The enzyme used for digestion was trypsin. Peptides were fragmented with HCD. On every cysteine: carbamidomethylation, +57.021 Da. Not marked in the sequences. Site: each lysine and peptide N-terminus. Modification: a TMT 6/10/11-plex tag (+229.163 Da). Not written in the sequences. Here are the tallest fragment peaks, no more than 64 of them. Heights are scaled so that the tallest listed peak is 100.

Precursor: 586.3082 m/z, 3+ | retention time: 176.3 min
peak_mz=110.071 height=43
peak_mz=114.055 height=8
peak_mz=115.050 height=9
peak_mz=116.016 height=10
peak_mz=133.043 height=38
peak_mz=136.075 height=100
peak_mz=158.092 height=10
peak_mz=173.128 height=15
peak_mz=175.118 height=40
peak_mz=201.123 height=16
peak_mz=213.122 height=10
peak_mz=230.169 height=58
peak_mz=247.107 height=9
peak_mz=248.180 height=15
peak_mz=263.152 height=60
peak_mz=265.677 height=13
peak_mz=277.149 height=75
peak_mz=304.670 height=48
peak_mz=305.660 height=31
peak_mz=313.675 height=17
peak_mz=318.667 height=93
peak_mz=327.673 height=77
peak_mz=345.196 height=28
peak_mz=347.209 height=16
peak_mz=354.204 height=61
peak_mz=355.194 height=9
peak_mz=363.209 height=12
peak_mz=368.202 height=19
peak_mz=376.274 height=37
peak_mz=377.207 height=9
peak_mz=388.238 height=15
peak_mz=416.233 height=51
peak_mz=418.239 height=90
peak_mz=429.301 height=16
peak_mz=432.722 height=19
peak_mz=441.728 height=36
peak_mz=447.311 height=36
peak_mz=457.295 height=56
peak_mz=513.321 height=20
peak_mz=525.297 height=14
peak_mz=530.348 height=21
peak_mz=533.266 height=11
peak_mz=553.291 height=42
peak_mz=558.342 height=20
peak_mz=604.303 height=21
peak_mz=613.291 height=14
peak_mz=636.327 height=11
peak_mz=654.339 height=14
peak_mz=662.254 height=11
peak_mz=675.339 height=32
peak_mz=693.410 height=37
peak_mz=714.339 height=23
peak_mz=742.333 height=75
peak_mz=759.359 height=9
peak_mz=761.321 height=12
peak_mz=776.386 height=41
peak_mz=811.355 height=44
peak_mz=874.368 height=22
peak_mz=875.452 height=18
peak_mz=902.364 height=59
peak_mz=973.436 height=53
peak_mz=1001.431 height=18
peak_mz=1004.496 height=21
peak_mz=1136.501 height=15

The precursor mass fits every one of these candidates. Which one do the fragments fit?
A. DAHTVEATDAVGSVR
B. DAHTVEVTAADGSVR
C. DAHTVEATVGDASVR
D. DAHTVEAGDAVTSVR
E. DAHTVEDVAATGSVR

B (DAHTVEVTAADGSVR).

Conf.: high
Assignments:
- 175.118: y1+
- 418.239: y4+
- 533.266: y5+
- 604.303: y6+
- 675.339: y7+
- 776.386: y8+
- 875.452: y9+
- 1004.496: y10+
- 345.196: b1+
- 416.233: b2+
- 553.291: b3+
- 277.149: b3++
- 654.339: b4+
- 327.673: b4++
- 377.207: b5++
- 441.728: b6++
- 158.092: y1-NH3+
- 759.359: y8-NH3+
- 636.327: b4-H2O+
- 318.667: b4-H2O++
- 368.202: b5-H2O++
- 432.722: b6-H2O++
- 388.238: a2+
- 525.297: a3+
- 173.128: internal TV-CO
- 201.123: internal TV
- 110.071: immonium H
- 230.169: whole tag